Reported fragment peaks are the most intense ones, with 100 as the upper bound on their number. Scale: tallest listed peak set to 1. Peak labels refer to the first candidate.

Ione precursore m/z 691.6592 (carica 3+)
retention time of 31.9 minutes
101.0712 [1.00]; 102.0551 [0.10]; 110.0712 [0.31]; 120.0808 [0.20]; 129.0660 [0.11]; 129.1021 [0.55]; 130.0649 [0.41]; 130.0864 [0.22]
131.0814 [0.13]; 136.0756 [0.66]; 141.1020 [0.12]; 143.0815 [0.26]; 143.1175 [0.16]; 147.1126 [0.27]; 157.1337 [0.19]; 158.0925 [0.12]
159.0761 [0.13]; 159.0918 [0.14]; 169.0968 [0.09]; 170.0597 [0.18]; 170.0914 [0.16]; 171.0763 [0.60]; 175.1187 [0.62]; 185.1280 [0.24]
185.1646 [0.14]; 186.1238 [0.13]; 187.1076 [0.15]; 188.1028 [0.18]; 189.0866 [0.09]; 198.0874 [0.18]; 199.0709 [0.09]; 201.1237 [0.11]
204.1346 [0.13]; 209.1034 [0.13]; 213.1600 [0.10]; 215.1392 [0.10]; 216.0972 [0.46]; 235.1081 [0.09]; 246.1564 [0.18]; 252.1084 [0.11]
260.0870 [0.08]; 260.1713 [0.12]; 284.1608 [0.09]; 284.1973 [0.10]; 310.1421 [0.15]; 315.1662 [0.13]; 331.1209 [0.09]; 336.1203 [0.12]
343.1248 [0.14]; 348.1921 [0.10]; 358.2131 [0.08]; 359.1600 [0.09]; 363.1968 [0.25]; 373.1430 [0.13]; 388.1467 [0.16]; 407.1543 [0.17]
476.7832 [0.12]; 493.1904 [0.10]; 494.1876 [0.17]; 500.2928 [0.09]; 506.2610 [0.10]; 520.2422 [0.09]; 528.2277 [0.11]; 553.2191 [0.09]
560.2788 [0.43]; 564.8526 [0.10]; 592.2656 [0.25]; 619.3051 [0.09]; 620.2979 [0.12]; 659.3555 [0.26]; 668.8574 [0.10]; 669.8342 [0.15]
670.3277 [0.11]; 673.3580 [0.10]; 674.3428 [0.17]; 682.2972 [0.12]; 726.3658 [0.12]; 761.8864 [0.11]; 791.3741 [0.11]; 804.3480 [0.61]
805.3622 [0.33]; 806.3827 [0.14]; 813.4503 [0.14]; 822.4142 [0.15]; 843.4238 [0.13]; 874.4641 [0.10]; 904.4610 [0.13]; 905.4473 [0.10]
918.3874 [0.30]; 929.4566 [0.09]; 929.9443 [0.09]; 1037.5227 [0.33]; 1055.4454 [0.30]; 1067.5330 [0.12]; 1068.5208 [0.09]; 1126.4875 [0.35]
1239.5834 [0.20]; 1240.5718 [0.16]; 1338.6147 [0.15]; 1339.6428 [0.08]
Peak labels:
175.1187  y1 +R
363.1968  y3 +TS
592.2656  y5 +ND
804.3480  y7 +PD
918.3874  y8 +N
1055.4454  y9 +H
528.2277  y9^2
1126.4875  y10 +A
1239.5834  y11 +I
620.2979  y11^2
1338.6147  y12 +V
669.8342  y12^2
726.3658  y13^2 +I
761.8864  y14^2 +A
843.4238  y15^2 +Y
929.4566  y17^2 +GD
129.0660  b1 +[+57.0215]-A
216.0972  b2 +S
388.1467  b4 +GD
158.0925  y1-NH3
198.0874  b2-H2O
101.0712  a1
188.1028  a2
260.0870  internal-SGD
284.1973  internal-AIV
336.1203  internal-GDY
348.1921  internal-YAI
407.1543  internal-GDYA
110.0712  imm(H)
136.0756  imm(Y)
Ranking:
#1 [+57.0215]-ASGDYAIVIAHNPDNDTSR (65%)

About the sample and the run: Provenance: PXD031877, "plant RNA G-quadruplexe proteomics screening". Sample source (organism): Arabidopsis thaliana. Experimental condition: material: 7-day-old seedling lysate. Proteolysis: trypsin. The spectra were recorded on Q Exactive HF-X.